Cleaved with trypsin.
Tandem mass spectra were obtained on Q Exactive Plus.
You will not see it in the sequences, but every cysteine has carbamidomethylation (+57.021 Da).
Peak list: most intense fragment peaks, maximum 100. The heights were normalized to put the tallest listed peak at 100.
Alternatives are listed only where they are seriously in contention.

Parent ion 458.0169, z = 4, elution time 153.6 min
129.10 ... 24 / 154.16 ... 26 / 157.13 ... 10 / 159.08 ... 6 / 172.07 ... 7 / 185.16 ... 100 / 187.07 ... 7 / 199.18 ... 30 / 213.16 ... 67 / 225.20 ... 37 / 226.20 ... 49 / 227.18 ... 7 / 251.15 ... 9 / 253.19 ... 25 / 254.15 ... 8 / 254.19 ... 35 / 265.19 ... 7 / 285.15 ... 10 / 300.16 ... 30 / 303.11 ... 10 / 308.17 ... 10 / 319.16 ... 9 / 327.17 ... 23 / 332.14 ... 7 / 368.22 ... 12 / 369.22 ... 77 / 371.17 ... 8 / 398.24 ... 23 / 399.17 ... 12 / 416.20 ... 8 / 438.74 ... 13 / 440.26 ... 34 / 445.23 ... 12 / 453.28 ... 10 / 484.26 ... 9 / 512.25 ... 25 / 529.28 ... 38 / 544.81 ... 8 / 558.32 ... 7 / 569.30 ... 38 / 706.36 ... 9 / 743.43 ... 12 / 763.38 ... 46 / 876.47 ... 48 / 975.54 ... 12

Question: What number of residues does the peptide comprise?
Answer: 17 residues.

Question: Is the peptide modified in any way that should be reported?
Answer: No, nothing to report.

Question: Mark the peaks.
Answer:
| m/z | ion |
|---|---|
| 876.47 | y8+ |
| 763.38 | y7+ |
| 529.28 | b5+ |
| 569.30 | y5+ |
| 199.18 | a2+ |
| 512.25 | b5-NH3+ |
| 398.24 | b4+ |
| 438.74 | y8++ |
| 975.54 | y9+ |
| 445.23 | int LGHH |
| 285.15 | y5++ |
| 303.11 | int GNM |
| 308.17 | int LGH |
| 319.16 | y3+ |
| 706.36 | y6+ |
| 416.20 | int LGNM |
| 544.81 | y10++ |
| 227.18 | b2+ |
| 332.14 | int GHH |

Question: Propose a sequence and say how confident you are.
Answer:
1. LLGNMIVIVLGHHLGKD (confident)

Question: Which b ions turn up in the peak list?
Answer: b2, b4 and b5.

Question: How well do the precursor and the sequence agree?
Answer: The calculated m/z comes out at 458.0171, for an error of -0.4 ppm.